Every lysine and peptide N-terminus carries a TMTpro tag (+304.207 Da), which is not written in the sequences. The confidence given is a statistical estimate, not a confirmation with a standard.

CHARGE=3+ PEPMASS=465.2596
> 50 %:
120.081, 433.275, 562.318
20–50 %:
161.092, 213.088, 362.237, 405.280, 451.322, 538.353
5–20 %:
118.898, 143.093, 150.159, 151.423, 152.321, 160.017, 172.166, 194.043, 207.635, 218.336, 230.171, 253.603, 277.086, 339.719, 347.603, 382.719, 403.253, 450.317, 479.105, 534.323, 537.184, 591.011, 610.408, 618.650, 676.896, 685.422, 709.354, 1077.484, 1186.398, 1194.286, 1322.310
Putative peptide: GAEM[Oxidation]FSK
Estimated confidence: 0.99
Close rivals: nothing close
Mods: oxidation on M4; Monoisotopic mass: 1392.7568 Da; Taxon: Mus musculus; Neutral mass: 1392.757 Da; Residues whose order the peaks leave open: none
What each peak is:
y(1): 451.322
y(2): 538.353
y(3): 685.422
b(1): 362.237
b(2): 433.275
b(3): 562.318
b(4): 709.354
a(2): 405.280
a(3): 534.323
internal EM[Oxidation]: 277.086
Imm-F: 120.081

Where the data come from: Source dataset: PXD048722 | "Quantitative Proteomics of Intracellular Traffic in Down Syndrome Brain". Material from Mus musculus was analysed. The study asks whether chronic fluoxetine treatment in young adulthood changes the synaptic proteome of the cerebral cortex in the Ts65Dn Down syndrome mouse model compared with euploid littermates. Male trisomic and euploid mice received fluoxetine or water from 28 to 88 days of age (4 per group), and synaptic fractions were compared by multiplexed quantitative proteomics. Experimental condition: strain: Ts65Dn x B6C3F1 offspring; material: cerebral cortex synaptic fraction; extract: Triton-insoluble synaptic fraction. The sample was digested using trypsin. Acquired on Orbitrap Fusion.